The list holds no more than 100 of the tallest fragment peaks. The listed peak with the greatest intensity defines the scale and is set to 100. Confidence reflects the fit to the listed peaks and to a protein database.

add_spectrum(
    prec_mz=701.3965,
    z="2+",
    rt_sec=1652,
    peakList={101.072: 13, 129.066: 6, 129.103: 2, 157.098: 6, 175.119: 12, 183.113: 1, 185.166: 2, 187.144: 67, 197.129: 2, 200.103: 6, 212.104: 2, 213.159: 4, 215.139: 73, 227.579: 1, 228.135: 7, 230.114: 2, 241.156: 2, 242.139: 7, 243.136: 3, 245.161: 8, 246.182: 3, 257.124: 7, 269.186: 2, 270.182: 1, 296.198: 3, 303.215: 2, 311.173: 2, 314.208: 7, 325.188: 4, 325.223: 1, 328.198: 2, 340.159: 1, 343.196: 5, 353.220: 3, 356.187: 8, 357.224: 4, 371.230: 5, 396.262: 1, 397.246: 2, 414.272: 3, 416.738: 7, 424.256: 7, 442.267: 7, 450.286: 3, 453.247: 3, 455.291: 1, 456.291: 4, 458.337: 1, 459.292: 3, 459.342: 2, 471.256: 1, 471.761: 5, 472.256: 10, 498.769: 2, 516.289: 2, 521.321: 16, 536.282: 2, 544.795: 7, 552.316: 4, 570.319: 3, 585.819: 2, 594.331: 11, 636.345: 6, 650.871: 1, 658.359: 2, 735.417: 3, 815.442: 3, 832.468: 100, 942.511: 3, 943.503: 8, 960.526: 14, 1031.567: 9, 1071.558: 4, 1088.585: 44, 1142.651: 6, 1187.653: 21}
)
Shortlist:
#1 TLVGAQPVDAFKR: 99%
Theoretical neutral mass: 1400.7776 Da; Precursor error: +0.6 ppm; Matched intensity: 87%; Protein: DSBA-like thioredoxin domain protein (MXAN_3206, Q1D7G6); Position in protein: 522-534; Taxon: Myxococcus xanthus
Matched peaks: 101.072 (imm(Q)) | 129.066 (internal-GA) | 129.103 (internal-VG-CO) | 157.098 (internal-VG) | 175.119 (y1) | 185.166 (internal-LV-CO) | 187.144 (a2) | 197.129 (b2-H2O) | 200.103 (internal-AQ) | 213.159 (internal-LV) | 215.139 (b2) | 228.135 (internal-VGA) | 257.124 (internal-GAQ) | 270.182 (internal-LVG) | 296.198 (b3-H2O) | 303.215 (y2) | 314.208 (b3) | 325.188 (internal-QPV) | 353.220 (b4-H2O) | 371.230 (b4) | 414.272 (a5) | 416.738 (y7(2+)) | 424.256 (b5-H2O) | 442.267 (b5) | 450.286 (y3) | 471.761 (y8-H2O(2+)) | 472.256 (y8-NH3(2+)) | 516.289 (y9(2+)) | 521.321 (y4) | 536.282 (y10-NH3(2+)) | 544.795 (y10(2+)) | 552.316 (b6-H2O) | 570.319 (b6) | 585.819 (y11-NH3(2+)) | 594.331 (y11(2+)) | 636.345 (y5) | 650.871 (y12(2+)) | 658.359 (internal-PVDAFK) | 735.417 (y6) | 815.442 (y7-NH3) | 832.468 (y7) | 942.511 (y8-H2O) | 943.503 (y8-NH3) | 960.526 (y8) | 1031.567 (y9) | 1071.558 (y10-NH3) | 1088.585 (y10) | 1187.653 (y11)

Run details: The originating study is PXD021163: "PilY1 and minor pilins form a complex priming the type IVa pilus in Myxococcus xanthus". Source species: Myxococcus xanthus DK 1622. Experimental condition: strain: DK1622 derivative. Digest: trypsin. Spectra were acquired on Q Exactive.